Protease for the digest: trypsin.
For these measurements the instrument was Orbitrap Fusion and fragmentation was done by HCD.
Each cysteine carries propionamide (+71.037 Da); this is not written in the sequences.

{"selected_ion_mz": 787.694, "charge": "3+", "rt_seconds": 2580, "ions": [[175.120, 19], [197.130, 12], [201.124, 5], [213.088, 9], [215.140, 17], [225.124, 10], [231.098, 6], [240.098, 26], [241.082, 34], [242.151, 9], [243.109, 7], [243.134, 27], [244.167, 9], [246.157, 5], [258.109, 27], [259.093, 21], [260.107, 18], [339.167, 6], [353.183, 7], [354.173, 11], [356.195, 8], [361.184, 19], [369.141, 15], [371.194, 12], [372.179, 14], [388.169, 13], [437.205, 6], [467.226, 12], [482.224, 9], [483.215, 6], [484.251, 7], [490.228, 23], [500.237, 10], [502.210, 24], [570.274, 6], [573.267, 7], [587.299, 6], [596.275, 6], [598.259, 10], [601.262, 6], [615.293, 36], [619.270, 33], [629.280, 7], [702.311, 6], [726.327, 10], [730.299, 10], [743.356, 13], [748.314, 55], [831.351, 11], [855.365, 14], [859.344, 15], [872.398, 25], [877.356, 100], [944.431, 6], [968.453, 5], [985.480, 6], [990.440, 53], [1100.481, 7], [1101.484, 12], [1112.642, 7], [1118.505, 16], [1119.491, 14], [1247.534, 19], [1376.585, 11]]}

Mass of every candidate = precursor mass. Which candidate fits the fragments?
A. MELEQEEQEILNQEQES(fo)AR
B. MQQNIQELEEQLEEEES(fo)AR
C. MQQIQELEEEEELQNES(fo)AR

Select B (MQQNIQELEEQLEEEES(fo)AR). The counts of b and y ions that match are 4 for A, 18 for B and 6 for C.

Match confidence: 90%
Marked peaks: 175.120 is y1 | 215.140 is int. EL-CO | 225.124 is int. EL-H2O | 231.098 is int. EE-CO | 240.098 is int. QE-H2O | 241.082 is int. EE-H2O | 242.151 is int. IQ | 243.109 is int. QN | 243.134 is int. EL | 246.157 is y2 | 258.109 is int. QE | 259.093 is int. EE | 260.107 is b2 | 353.183 is int. IQE-H2O | 356.195 is int. QNI | 361.184 is y3 | 371.194 is int. IQE | 372.179 is int. ELE | 388.169 is b3 | 484.251 is int. QQNI | 490.228 is y4 | 500.237 is int. QELE | 502.210 is b4 | 587.299 is a5 | 601.262 is y5-H2O | 615.293 is b5 | 619.270 is y5 | 726.327 is b6-NH3 | 730.299 is y6-H2O | 743.356 is b6 | 748.314 is y6 | 855.365 is b7-NH3 | 859.344 is y7-H2O | 872.398 is b7 | 877.356 is y7 | 968.453 is b8-NH3 | 985.480 is b8 | 990.440 is y8 | 1100.481 is y9-H2O | 1118.505 is y9 | 1247.534 is y10 | 1376.585 is y11